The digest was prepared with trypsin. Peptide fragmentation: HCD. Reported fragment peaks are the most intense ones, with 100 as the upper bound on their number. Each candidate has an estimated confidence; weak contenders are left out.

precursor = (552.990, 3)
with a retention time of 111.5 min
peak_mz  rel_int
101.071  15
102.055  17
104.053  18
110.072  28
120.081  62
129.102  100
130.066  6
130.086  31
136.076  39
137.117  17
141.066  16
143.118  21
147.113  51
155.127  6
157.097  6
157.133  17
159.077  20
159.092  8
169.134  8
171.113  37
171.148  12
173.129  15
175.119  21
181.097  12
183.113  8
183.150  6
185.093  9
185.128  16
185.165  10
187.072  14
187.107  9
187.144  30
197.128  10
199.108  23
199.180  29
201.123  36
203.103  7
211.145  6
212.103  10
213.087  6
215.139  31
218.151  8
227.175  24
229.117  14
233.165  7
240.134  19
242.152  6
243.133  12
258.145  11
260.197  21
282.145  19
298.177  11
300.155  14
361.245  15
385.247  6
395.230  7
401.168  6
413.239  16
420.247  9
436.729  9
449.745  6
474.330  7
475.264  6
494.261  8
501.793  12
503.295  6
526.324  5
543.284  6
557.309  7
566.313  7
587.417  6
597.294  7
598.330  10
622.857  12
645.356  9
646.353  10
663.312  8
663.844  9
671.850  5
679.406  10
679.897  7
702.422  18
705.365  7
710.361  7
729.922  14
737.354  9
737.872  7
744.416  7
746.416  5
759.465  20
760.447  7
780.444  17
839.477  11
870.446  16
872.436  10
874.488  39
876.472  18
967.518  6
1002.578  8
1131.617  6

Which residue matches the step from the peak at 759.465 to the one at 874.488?
Measured gap 115.023 versus residue mass 115.027: a match to asparagine (N) with deamidation.

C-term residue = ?
It is lysine (K).

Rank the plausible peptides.
1) PTTIIEKN(deam)GDILTLK	probable, 90%

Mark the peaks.
147.113 -> y1, 260.197 -> y2, 361.245 -> y3, 474.330 -> y4, 587.417 -> y5, 759.465 -> y7, 874.488 -> y8, 1002.578 -> y9, 501.793 -> y9 2+, 1131.617 -> y10, 566.313 -> y10 2+, 622.857 -> y11 2+, 679.406 -> y12 2+, 729.922 -> y13 2+, 780.444 -> y14 2+, 199.108 -> b2, 300.155 -> b3, 413.239 -> b4, 526.324 -> b5, 449.745 -> b8 2+, 129.102 -> y1-H2O, 130.086 -> y1-NH3, 557.309 -> y10-H2O 2+, 181.097 -> b2-H2O, 282.145 -> b3-H2O, 395.230 -> b4-H2O, 171.113 -> a2, 385.247 -> a4, 401.168 -> internal-N(deam)GDI, 102.055 -> imm E